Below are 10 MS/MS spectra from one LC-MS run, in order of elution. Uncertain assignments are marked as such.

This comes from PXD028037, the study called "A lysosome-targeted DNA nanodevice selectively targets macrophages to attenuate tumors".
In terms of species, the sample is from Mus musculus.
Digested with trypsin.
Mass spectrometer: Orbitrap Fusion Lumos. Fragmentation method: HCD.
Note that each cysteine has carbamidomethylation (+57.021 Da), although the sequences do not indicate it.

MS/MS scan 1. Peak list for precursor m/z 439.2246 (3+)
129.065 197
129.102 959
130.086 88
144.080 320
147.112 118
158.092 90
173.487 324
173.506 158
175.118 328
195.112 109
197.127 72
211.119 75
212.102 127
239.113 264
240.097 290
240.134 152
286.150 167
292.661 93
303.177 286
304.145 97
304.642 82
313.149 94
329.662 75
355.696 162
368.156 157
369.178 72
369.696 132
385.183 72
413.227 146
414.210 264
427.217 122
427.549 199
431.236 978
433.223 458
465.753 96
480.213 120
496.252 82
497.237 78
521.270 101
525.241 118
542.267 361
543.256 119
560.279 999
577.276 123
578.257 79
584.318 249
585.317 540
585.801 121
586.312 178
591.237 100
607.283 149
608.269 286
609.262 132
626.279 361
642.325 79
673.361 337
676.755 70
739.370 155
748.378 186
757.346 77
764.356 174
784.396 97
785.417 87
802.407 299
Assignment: QQEKELEQQR 0.99
Backbone bonds with an ion: 7 of 9
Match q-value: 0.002
Source protein: Protein PRRC2C (Prrc2c, Q3TLH4)
Stretches of unproven order: Q1-E3
Interpreted peaks: 158.092 y1-NH3 | 175.118 y1 | 239.113 b2-H2O | 240.097 b2-NH3 | 286.150 y2-NH3 | 303.177 y2 | 313.149 b5-H2O++ | 368.156 b3-H2O | 369.696 b6-H2O++ | 413.227 y3-H2O | 414.210 y3-NH3 | 431.236 y3 | 433.223 precursor-H2O+++ | 465.753 y7++ | 496.252 b4-H2O | 497.237 b4-NH3 | 521.270 y8-H2O++ | 542.267 y4-H2O | 543.256 y4-NH3 | 560.279 y4 | 626.279 b5-NH3 | 673.361 y5 | 784.396 y6-H2O | 802.407 y6

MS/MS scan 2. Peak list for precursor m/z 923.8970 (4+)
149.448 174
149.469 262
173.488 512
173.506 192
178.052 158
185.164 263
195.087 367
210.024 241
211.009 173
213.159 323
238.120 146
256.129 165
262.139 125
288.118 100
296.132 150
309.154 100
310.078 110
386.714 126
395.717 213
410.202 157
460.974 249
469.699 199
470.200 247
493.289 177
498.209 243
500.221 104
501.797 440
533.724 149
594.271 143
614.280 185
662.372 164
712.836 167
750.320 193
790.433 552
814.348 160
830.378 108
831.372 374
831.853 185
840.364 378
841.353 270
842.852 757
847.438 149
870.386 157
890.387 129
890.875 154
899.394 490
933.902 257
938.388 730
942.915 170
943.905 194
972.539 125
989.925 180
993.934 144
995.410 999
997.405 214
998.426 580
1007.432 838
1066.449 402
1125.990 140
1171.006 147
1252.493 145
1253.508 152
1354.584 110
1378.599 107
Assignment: GHTGFSSNSEHGTEAGQISEPGTATGEAGPSCSSASDK 0.90
Backbone bonds with an ion: 14 of 37
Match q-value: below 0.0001
Source protein: Protein phosphatase 1G (Ppm1g, Q61074)
Stretches of unproven order: G1-H2, G4-F5, S6-A15, G16-Q17, P21-T25, G26-E27, P30-C32, S33-S36, D37-K38
Interpreted peaks: 195.087 b2 | 238.120 int. PGT-H2O | 256.129 int. PGT | 262.139 y2 | 288.118 int. GTE | 296.132 b3 | 469.699 y9++ | 498.209 y10++ | 500.221 b5 | 533.724 y11++ | 594.271 y6 | 750.320 b15++ | 814.348 b25+++ | 831.372 y18-H2O++ | 831.853 y18-NH3++ | 840.364 y18++ | 842.852 b17++ | 890.387 b18-H2O++ | 890.875 b18-NH3++ | 899.394 b18++ | 933.902 b19-H2O++ | 938.388 y9 | 942.915 b19++ | 995.410 y10 | 998.426 b20-H2O++ | 1007.432 b20++ | 1066.449 y11 | 1125.990 b23-H2O++ | 1252.493 y13

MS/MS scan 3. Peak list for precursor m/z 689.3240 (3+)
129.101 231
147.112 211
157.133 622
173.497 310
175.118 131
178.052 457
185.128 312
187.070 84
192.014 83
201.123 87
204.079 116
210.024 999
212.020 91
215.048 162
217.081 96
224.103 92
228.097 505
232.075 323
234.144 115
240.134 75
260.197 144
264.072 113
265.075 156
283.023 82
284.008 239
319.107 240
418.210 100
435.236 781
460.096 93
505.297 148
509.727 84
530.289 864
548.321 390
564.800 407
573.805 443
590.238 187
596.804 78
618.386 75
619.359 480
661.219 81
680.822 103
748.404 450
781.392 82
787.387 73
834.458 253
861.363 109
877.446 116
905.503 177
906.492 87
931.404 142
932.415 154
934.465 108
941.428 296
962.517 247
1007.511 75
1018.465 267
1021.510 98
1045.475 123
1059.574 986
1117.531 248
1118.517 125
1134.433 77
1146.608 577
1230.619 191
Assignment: ALSEEKEEESGEEALPYR 0.99
Backbone bonds with an ion: 10 of 17
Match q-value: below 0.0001
Stretches of unproven order: A1-L2, S3-E7, P16-Y17
Interpreted peaks: 157.133 a2 | 175.118 y1 | 185.128 b2 | 418.210 y3-NH3 | 435.236 y3 | 548.321 y4 | 619.359 y5 | 748.404 y6 | 787.387 b7 | 877.446 y7 | 932.415 y16-H2O++ | 934.465 y8 | 941.428 y16++ | 1021.510 y9 | 1045.475 b9
Probably mixed in: ACSPGASEITGLSK (2+), giving 147.112 y1 | 232.075 b2 | 234.144 y2 | 319.107 b3 | 505.297 y5 | 618.386 y6 | 834.458 y8 | 905.503 y9 | 962.517 y10 | 1059.574 y11 | 1146.608 y12

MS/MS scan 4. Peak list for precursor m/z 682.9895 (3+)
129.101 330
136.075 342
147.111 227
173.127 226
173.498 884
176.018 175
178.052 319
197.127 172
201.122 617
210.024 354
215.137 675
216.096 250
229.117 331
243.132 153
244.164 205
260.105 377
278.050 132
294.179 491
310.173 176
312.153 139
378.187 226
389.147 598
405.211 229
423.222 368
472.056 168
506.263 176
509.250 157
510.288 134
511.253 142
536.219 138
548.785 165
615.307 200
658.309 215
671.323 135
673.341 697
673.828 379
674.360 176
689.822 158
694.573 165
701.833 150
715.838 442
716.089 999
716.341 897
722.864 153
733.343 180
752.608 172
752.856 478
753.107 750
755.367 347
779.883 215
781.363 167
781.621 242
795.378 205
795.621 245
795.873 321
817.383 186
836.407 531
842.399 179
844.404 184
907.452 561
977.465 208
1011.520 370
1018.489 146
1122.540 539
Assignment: DLMENVYGNPHSQNITSK 0.90
Backbone bonds with an ion: 6 of 17
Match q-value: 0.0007
Source protein: Molybdenum cofactor sulfurase (Mocos, Q14CH1)
Stretches of unproven order: D1-L2, V6-N9, P10-S17
Interpreted peaks: 129.101 y1-H2O | 136.075 imm Y | 147.111 y1 | 201.122 a2 | 229.117 b2 | 506.263 y9++ | 722.864 y13++ | 779.883 y14++ | 844.404 y15++ | 1011.520 y9

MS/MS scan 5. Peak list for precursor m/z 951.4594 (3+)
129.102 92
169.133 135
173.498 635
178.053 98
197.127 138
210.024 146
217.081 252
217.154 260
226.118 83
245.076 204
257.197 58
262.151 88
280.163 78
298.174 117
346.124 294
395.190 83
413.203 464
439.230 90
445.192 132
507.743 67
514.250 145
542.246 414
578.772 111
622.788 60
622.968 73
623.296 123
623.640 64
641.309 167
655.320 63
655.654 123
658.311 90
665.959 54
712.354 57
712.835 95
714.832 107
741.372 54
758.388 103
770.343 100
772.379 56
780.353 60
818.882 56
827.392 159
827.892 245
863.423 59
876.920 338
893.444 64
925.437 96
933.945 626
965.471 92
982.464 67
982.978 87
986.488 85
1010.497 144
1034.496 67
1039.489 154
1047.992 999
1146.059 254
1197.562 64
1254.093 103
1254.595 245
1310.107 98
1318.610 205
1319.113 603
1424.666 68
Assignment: KKPSEGEEEAASAGGPQVNPMPVTDEVV 0.90
Backbone bonds with an ion: 12 of 27
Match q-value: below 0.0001
Source protein: Cytochrome b-245 light chain (Cyba, Q61462)
Stretches of unproven order: P3-E9, S12-G15, P16-Q17, P22-V23, T24-D25
Interpreted peaks: 129.102 b2++ | 217.154 y2 | 257.197 b2 | 280.163 int. PVT-H2O | 298.174 int. PVT | 346.124 int. TDE | 413.203 int. PVTD | 439.230 int. PQVN | 445.192 int. VTDE | 507.743 b9++ | 542.246 int. PVTDE | 578.772 b11++ | 641.309 int. PVTDEV | 714.832 b15++ | 758.388 y7 | 818.882 b17-NH3++ | 827.392 b17++ | 827.892 b17++ 13C | 876.920 b18++ | 925.437 b19-NH3++ | 933.945 b19++ | 982.464 b20++ | 986.488 y9 | 1039.489 b21-NH3++ | 1047.992 b21++ | 1146.059 b23++ | 1254.093 b25++ | 1254.595 b25++ 13C | 1310.107 b26-NH3++ | 1318.610 b26++ | 1319.113 b26++ 13C

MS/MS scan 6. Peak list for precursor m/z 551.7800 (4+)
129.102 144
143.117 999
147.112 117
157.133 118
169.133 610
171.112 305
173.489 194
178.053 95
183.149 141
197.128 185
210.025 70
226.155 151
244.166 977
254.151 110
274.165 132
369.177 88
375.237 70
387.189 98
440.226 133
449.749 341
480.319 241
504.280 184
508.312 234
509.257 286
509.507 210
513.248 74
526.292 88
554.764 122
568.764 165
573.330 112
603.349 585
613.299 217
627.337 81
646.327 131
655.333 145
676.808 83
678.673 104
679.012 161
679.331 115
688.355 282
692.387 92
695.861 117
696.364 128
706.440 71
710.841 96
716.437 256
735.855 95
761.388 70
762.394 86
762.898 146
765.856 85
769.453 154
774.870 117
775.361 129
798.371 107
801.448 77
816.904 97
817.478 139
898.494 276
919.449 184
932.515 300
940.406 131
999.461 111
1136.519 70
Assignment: GLPVGMQMHAFHPIDSLEPK 0.99
Backbone bonds with an ion: 12 of 19
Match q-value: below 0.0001
Source protein: AP-3 complex subunit beta-1 (Ap3b1, Q9Z1T1)
Stretches of unproven order: G1-L2, G5-Q7, A10-H12, S16-E18
Interpreted peaks: 129.102 y1-H2O | 143.117 a2 | 147.112 y1 | 171.112 b2 | 226.155 y2-H2O | 244.166 y2 | 254.151 int. PVG | 449.749 y8++ | 509.257 y18++++ | 509.507 y18++++ 13C | 526.292 int. PIDSL | 573.330 y5 | 613.299 y16+++ | 627.337 y11++ | 646.327 y17+++ | 655.333 int. PIDSLE | 678.673 y18+++ | 679.012 y18+++ 13C | 688.355 y6 | 695.861 y12++ | 696.364 y12++ 13C | 761.388 y13++ | 801.448 y7 | 816.904 y14-NH3++ | 898.494 y8 | 919.449 y16++

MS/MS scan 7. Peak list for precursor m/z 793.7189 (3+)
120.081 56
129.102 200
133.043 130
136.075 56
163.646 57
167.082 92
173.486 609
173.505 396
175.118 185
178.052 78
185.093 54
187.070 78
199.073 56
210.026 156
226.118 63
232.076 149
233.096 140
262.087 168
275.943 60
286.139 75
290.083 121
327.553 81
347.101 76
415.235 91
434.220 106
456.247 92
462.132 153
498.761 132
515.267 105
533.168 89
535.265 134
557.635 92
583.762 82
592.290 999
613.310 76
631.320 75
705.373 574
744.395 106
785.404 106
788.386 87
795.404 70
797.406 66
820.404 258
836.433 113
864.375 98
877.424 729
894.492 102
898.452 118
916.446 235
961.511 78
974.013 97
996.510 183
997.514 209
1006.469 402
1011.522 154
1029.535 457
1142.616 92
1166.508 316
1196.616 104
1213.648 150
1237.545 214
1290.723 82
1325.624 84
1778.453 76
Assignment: EGVLKEEMLLACEGDIGTCVR 0.99
Backbone bonds with an ion: 15 of 20
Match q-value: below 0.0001
Source protein: Adipose-secreted signaling protein (Adissp, Q9D1K7)
Stretches of unproven order: E1-G2, L4-E7, C19-V20
Interpreted peaks: 133.043 imm C(cam) | 175.118 y1 | 187.070 b2 | 232.076 int. AC | 262.087 int. TC | 286.139 b3 | 290.083 int. CE | 347.101 int. CEG | 434.220 y3 | 462.132 int. CEGD | 515.267 b9++ | 535.265 y4 | 583.762 y10++ | 592.290 y5 | 705.373 y6 | 785.404 b7 | 820.404 y7 | 877.424 y8 | 916.446 b8 | 1006.469 y9 | 1011.522 b9-H2O | 1029.535 b9 | 1142.616 b10 | 1166.508 y10 | 1196.616 b11-NH3 | 1213.648 b11 | 1237.545 y11

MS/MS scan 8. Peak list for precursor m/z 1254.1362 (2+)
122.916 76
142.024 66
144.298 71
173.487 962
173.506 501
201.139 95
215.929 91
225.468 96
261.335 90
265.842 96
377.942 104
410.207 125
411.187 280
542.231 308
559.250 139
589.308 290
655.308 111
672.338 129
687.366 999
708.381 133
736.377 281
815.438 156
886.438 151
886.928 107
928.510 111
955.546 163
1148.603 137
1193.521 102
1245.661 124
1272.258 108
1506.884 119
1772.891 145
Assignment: QEGLMISASLLSEGYLQPAGDLSK 0.90
Backbone bonds with an ion: 6 of 23
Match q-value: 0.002
Source protein: Pleckstrin (Plek, Q9JHK5)
Stretches of unproven order: Q1-M5, S7-E13, G14-Y15, P18-K24
Interpreted peaks: 410.207 b4-H2O | 411.187 b4-NH3 | 542.231 b5-NH3 | 559.250 b5 | 655.308 b6-NH3 | 672.338 b6 | 687.366 y7 | 815.438 y8 | 928.510 y9 | 1148.603 y11

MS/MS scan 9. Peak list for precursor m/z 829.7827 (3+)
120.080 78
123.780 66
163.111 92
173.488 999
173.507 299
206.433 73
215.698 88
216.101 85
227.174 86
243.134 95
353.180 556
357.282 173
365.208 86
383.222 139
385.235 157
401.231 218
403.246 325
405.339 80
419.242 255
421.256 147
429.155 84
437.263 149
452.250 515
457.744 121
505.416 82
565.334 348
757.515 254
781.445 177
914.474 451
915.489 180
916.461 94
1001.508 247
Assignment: [Gln->pyro-Glu]-QLQVLLLENNPLQSPPAQICTK 0.60
Interpreted peaks: 353.180 b3 | 452.250 b4 | 457.744 y8++ | 565.334 b5 | 914.474 y8 | 1001.508 y9

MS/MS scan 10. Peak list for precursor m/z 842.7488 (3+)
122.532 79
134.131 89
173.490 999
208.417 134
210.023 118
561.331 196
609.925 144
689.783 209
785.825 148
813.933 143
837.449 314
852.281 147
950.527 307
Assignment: EDEDDKTVM[Oxidation]DLAVVLFETATLR 0.60
Interpreted peaks: 561.331 y5 | 689.783 b12++ | 837.449 y7 | 950.527 y8